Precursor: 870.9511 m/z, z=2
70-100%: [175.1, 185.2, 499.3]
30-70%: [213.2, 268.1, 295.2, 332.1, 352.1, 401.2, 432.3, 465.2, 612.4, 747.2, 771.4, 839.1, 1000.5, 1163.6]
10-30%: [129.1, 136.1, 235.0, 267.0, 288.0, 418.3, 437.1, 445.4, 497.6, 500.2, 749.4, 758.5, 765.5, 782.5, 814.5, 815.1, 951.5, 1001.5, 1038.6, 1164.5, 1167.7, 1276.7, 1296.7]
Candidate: IAM[Oxidation]IEESTTHLPNLR
Confidence: 0.99
Also possible: none found
Mods: oxidation on M3
Elemental formula: C74H125N21O25S
Precursor mass error: +0.0 ppm
Explained intensity: 37%
Cleavages seen: 11 of 14
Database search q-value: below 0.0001
Protein's organism: Mycolicibacterium smegmatis
Measured neutral mass: 1739.888 Da
Matched peaks: y1 at 175.1, b2 at 185.2, b3 at 332.1, b4 at 445.4, y4 at 499.3, y4+i at 500.2, y5 at 612.4, y6 at 749.4, y14^2 at 814.5, y8 at 951.5, y9 at 1038.6, y10 at 1167.7, y11 at 1296.7

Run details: Sample species: Mycolicibacterium smegmatis. Cleavage enzyme: trypsin. The instrument used was Orbitrap Fusion. Fragment tolerance: 0.5 m/z.